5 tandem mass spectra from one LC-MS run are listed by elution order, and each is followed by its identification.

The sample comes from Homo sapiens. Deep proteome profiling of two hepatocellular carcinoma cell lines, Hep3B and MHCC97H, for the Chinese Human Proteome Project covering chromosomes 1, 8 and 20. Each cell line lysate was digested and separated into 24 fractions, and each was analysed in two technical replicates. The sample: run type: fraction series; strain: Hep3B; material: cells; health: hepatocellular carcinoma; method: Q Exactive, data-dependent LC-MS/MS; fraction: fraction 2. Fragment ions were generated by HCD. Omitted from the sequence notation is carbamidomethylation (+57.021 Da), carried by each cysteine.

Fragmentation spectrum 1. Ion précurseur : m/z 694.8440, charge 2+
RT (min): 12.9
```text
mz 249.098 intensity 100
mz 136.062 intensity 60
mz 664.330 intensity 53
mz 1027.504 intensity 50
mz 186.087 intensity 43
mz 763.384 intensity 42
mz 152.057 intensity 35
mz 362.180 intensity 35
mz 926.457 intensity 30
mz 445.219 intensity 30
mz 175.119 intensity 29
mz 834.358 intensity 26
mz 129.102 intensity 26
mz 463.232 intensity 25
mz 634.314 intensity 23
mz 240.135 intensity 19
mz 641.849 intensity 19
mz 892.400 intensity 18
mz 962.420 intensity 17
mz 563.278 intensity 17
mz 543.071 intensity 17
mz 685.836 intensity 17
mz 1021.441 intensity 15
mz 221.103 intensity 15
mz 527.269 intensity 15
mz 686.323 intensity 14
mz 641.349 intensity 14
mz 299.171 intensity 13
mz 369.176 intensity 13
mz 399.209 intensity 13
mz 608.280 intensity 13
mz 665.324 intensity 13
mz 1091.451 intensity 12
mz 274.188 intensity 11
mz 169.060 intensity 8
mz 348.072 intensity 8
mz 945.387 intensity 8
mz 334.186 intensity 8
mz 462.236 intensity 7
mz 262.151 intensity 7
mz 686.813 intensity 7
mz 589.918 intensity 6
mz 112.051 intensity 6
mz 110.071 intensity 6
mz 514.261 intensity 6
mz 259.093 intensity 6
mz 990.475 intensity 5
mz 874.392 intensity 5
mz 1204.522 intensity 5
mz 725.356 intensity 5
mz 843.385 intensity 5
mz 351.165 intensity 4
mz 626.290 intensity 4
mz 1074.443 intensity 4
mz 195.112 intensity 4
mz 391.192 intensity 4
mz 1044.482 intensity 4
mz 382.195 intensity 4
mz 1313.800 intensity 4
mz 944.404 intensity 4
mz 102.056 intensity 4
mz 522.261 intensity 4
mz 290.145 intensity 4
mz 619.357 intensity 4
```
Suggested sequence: [Gln->pyro-Glu]-QHITYVHQHSR
Reliability: firm, 99%
Chemical formula: C61H89N21O17
Calculated mass: 1387.6745 Da
Matched intensity: 50%
Species: Homo sapiens
Observed mass: 1387.673 Da
Labelled peaks: Imm-H = 110.071, y(1)+ = 175.119, a(2)+ = 221.103, b(2)+ = 249.098, y(2)+ = 262.151, a(3)+ = 334.186, b(3)+ = 362.180, y(6)++ = 382.195, y(3)+ = 399.209, b(4)-H2O+ = 445.219, b(4)+ = 463.232, y(8)++ = 514.261, y(4)+ = 527.269, b(5)-H2O+ = 608.280, b(5)+ = 626.290, y(5)+ = 664.330, prec-H2O++ = 685.836, prec-NH3++ = 686.323, b(6)+ = 725.356, y(6)+ = 763.384, y(7)+ = 926.457, b(8)+ = 990.475, y(8)+ = 1027.504
Probably mixed in: GQLEQGDDTAAER (2+), giving b(2)+ = 186.087, b(3)+ = 299.171, y(8)+ = 834.358, y(9)+ = 962.420, y(10)+ = 1091.451

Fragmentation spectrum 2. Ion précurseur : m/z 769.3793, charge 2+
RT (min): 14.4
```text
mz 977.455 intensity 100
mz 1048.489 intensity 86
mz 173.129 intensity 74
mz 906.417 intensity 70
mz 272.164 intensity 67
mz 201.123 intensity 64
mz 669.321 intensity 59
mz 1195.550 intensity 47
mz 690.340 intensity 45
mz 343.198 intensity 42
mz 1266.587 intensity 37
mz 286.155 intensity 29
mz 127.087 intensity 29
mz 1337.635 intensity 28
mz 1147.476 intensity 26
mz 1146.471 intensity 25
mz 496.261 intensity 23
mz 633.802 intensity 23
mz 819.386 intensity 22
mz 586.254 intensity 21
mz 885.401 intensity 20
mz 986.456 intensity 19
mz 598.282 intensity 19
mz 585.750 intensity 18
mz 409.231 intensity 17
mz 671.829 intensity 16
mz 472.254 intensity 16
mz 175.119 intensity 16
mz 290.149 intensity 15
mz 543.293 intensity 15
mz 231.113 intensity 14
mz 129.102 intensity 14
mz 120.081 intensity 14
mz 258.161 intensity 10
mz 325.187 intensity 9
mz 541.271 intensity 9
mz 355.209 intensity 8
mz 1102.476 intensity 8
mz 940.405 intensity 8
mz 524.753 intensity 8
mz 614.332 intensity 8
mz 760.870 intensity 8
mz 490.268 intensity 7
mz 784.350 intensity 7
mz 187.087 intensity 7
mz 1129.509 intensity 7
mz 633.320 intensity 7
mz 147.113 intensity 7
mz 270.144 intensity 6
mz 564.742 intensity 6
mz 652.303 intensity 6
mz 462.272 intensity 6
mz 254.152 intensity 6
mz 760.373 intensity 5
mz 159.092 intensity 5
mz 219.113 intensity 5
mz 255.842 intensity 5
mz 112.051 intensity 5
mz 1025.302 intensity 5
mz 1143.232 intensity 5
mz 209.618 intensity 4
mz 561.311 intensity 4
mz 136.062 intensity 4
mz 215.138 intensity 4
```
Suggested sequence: TVAAFAASEGHSHPR
Reliability: firm, 99%
Chemical formula: C66H100N22O21
Calculated mass: 1536.7433 Da
Matched intensity: 74%
Observed mass: 1536.744 Da
Labelled peaks: Imm-F = 120.081, a(2)+ = 173.129, y(1)+ = 175.119, b(2)+ = 201.123, int. AF = 219.113, b(3)-H2O+ = 254.152, b(3)+ = 272.164, int. AAF = 290.149, b(4)-H2O+ = 325.187, b(4)+ = 343.198, y(3)+ = 409.231, a(5)+ = 462.272, b(5)-H2O+ = 472.254, b(5)+ = 490.268, y(4)+ = 496.261, y(10)++ = 524.753, b(6)-H2O+ = 543.293, b(6)+ = 561.311, y(11)++ = 598.282, b(7)-H2O+ = 614.332, y(5)+ = 633.320, b(13)++ = 633.802, y(13)++ = 669.321, y(6)+ = 690.340, prec-H2O++ = 760.373, prec-NH3++ = 760.870, y(7)+ = 819.386, y(8)+ = 906.417, y(9)+ = 977.455, y(10)+ = 1048.489, b(12)+ = 1129.509, y(11)+ = 1195.550, b(13)+ = 1266.587, y(13)+ = 1337.635

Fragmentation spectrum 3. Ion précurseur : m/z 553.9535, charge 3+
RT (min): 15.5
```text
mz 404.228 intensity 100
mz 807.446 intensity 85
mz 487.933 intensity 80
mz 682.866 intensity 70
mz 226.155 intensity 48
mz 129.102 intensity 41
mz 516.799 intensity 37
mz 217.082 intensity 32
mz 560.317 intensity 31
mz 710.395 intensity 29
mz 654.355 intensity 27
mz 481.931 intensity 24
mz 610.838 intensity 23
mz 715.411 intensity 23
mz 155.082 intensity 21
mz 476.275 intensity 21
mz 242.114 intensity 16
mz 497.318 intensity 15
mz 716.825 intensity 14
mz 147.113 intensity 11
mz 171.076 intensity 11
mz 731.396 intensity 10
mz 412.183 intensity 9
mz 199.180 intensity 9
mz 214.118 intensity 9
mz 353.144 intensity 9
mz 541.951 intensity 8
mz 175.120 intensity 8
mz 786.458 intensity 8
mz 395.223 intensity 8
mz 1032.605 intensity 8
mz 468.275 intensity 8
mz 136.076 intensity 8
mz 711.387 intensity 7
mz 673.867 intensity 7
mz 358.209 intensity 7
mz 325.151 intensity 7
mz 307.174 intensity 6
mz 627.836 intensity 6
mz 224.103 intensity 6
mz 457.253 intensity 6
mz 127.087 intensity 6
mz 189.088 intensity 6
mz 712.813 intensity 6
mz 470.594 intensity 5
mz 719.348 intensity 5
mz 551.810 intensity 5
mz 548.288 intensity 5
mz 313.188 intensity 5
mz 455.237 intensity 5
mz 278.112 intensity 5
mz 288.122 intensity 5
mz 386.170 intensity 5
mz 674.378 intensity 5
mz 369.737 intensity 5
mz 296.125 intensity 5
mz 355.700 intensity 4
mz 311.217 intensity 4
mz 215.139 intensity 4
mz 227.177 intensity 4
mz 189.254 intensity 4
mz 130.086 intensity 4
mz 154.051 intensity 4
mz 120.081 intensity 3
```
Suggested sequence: [Gln->pyro-Glu]-QSPGSTSPKPPHTLSR
Reliability: firm, 99%
Chemical formula: C71H114N22O24
Calculated mass: 1658.8376 Da
Matched intensity: 71%
Species: Homo sapiens
Observed mass: 1658.839 Da
Labelled peaks: int. PG-CO = 127.087, int. PG = 155.082, a(2)+ = 171.076, y(1)+ = 175.120, int. ST = 189.088, int. TL = 215.139, int. SPG-H2O = 224.103, int. PK = 226.155, int. SPG = 242.114, b(3)-H2O+ = 278.112, b(3)+ = 296.125, y(5)++ = 307.174, int. SPK = 313.188, a(4)+ = 325.151, b(4)+ = 353.144, y(6)++ = 355.700, y(3)-NH3+ = 358.209, y(7)-H2O++ = 395.223, y(7)++ = 404.228, y(8)++ = 468.275, y(4)+ = 476.275, y(14)+++ = 487.933, y(9)++ = 516.799, y(10)-NH3++ = 551.810, y(10)++ = 560.317, y(11)++ = 610.838, y(12)++ = 654.355, y(13)-H2O++ = 673.867, y(13)++ = 682.866, y(6)+ = 710.395, y(14)++ = 731.396, y(7)+ = 807.446, y(9)+ = 1032.605

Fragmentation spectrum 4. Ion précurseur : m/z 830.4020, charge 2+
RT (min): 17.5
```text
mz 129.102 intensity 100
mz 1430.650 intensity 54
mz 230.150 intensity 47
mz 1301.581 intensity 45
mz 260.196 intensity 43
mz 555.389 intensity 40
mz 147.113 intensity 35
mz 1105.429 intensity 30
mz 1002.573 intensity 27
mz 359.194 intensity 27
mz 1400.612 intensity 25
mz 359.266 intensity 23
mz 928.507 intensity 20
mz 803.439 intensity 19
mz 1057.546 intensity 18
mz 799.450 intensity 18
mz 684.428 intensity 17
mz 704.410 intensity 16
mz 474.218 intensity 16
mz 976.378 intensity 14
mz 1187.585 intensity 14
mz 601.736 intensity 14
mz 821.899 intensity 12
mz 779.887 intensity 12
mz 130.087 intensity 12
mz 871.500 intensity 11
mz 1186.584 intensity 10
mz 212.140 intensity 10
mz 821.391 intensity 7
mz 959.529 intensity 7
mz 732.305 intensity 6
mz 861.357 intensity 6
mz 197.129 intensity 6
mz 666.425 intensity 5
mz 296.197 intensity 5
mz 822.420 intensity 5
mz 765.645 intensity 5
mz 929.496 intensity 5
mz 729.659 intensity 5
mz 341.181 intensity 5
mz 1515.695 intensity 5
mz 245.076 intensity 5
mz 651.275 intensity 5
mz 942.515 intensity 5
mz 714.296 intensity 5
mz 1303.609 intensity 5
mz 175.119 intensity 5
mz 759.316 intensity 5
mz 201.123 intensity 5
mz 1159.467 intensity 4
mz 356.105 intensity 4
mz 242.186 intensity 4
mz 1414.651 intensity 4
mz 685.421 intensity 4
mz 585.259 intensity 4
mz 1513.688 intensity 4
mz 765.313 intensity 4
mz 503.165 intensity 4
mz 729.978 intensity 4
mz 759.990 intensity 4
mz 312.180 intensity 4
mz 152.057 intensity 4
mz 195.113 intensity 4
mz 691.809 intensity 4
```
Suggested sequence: TKEDEEEDEPVVIK
Reliability: firm, 99%
Chemical formula: C70H114N16O30
Calculated mass: 1658.7887 Da
Matched intensity: 76%
Species: Homo sapiens
Observed mass: 1658.789 Da
Labelled peaks: y(1)-H2O+ = 129.102, y(1)-NH3+ = 130.087, y(1)+ = 147.113, int. PV = 197.129, b(2)-H2O+ = 212.140, b(2)+ = 230.150, y(2)-H2O+ = 242.186, int. ED = 245.076, y(2)+ = 260.196, int. PVV = 296.197, b(3)-H2O+ = 341.181, b(3)+ = 359.194, y(3)+ = 359.266, b(4)+ = 474.218, int. EDEE = 503.165, y(5)+ = 555.389, b(5)-H2O+ = 585.259, b(10)++ = 601.736, b(11)++ = 651.275, y(6)-H2O+ = 666.425, y(6)+ = 684.428, b(12)-H2O++ = 691.809, b(6)-H2O+ = 714.296, b(6)+ = 732.305, y(13)++ = 779.887, y(7)+ = 799.450, prec-H2O++ = 821.391, prec-NH3++ = 821.899, b(7)+ = 861.357, y(8)+ = 928.507, b(8)+ = 976.378, y(9)+ = 1057.546, b(9)+ = 1105.429, y(10)+ = 1186.584, y(10)+ isotope = 1187.585, b(12)+ = 1400.612, y(12)+ = 1430.650, b(13)+ = 1513.688

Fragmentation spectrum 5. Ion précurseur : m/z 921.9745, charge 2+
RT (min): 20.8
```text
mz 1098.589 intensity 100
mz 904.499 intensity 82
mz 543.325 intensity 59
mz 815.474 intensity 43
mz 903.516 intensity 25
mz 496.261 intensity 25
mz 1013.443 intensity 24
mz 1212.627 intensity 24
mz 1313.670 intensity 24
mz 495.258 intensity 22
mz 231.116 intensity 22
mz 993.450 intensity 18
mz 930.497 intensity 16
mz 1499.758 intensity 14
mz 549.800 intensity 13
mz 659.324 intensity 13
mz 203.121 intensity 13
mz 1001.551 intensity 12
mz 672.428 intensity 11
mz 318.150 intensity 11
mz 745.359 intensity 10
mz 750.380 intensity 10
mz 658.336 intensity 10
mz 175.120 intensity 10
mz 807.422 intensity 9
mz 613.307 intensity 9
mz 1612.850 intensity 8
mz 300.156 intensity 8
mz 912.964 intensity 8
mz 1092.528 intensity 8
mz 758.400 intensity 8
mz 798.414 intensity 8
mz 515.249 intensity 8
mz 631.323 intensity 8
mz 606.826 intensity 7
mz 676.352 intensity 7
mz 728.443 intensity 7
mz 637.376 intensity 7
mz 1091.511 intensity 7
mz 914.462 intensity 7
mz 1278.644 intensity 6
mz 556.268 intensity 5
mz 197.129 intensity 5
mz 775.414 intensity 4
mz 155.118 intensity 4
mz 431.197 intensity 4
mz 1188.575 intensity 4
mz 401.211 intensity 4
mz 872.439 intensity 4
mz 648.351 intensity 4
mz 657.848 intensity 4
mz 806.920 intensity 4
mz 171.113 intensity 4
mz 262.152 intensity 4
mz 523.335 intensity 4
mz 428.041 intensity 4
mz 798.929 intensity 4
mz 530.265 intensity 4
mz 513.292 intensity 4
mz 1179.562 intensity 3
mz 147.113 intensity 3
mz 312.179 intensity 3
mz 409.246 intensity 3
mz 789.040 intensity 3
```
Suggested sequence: VMLGETNPADSKPGTIRG
Reliability: firm, 98%
Chemical formula: C77H131N23O27S
Calculated mass: 1841.9305 Da
Matched intensity: 47%
Observed mass: 1841.934 Da
Labelled peaks: int. LG = 171.113, a(2)+ = 203.121, b(2)+ = 231.116, int. LGE = 300.156, int. MLGE = 431.197, b(5)+ = 530.265, y(11)++ = 549.800, y(12)++ = 606.826, b(6)-H2O+ = 613.307, b(6)+ = 631.323, y(13)-H2O++ = 648.351, y(7)+ = 728.443, b(7)+ = 745.359, y(15)++ = 750.380, y(16)-NH3++ = 798.414, y(16)++ = 806.920, y(8)+ = 815.474, y(17)++ = 872.439, prec-H2O++ = 912.964, y(9)+ = 930.497, y(10)+ = 1001.551, y(11)+ = 1098.589, y(12)+ = 1212.627, y(13)+ = 1313.670, y(15)+ = 1499.758, y(16)+ = 1612.850